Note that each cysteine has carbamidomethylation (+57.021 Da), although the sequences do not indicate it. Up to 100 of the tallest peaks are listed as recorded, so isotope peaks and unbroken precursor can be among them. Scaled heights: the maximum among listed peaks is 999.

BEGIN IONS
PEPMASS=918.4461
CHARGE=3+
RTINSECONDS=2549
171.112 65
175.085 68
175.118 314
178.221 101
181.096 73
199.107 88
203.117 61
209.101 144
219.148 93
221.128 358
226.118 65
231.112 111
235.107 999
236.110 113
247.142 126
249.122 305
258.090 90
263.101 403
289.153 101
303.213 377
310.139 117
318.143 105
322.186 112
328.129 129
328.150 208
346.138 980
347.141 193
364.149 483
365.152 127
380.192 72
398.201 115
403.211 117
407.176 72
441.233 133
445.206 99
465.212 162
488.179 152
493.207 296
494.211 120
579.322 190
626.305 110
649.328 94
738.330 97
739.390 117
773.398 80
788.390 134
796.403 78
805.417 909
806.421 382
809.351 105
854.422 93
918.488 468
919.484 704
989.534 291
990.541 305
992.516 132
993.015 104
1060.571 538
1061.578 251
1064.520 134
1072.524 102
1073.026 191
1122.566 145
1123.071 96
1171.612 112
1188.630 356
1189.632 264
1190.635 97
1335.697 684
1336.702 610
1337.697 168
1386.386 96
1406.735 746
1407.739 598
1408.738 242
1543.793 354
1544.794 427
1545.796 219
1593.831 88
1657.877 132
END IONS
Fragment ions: 175.118 [y1 +R], 303.213 [y2 +K], 579.322 [y4 +FE], 805.417 [y6 +PE], 403.211 [y6++], 989.534 [y8 +AL], 1060.571 [y9 +A], 1188.630 [y10 +Q], 1335.697 [y11 +F], 1406.735 [y12 +A], 1543.793 [y13 +H], 992.516 [y17++], 1072.524 [y18++ +C], 263.101 [b2 +DF], 364.149 [b3 +T], 788.390 [y6-NH3], 1171.612 [y10-NH3], 346.138 [b3-H2O], 493.207 [b4-H2O], 235.107 [a2], 171.112 [int. PT-CO], 181.096 [int. PT-H2O], 199.107 [int. PT], 209.101 [int. HA], 219.148 [int. FV-CO], 221.128 [int. FT-CO], 231.112 [int. FT-H2O], 247.142 [int. FV], 249.122 [int. FT], 258.090 [int. CP], 310.139 [int. PTE-H2O], 322.186 [int. LHA], 328.150 [int. PTE], 380.192 [int. ELH], 407.176 [int. FVC], 441.233 [int. PTEL], 488.179 [int. CPTE], 649.328 [int. PTELHA], 236.110 [a2 isotope], 347.141 [b3-H2O isotope], 365.152 [b3 isotope], 494.211 [b4-H2O isotope], 806.421 [y6 isotope], 990.541 [y8 isotope], 993.015 [y17++ isotope], 1061.578 [y9 isotope], 1073.026 [y18++ isotope], 1189.632 [y10 isotope], 1190.635 [y10 2nd isotope], 1336.702 [y11 isotope], 1337.697 [y11 2nd isotope], 1407.739 [y12 isotope], 1408.738 [y12 2nd isotope], 1544.794 [y13 isotope], 1545.796 [y13 2nd isotope]
Rank 1: DFTFVCPTELHAFQAALPEFEKR, 0.99
Modifications: only the fixed ones
Chemical formula: C127H185N31O36S
Theoretical neutral mass: 2752.3319 Da
Precursor mass error: -5.6 ppm
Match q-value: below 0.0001
Source protein: Thioredoxin peroxidase (Fjoh_2117, A5FI28)
Order taken from the database: D1-F2, F4-V5, P7-L10, A16-L17, P18-E19, F20-E21

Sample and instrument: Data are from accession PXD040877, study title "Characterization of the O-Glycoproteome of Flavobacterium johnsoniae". Origin (species): Flavobacterium johnsoniae UW101. Recorded for this sample: strain: UW101; material: soluble fraction; extract: SDS-PAGE gel bands, trypsin digest. The peptides come from proteins digested with trypsin. What were the spectra measured on? Orbitrap Fusion Lumos.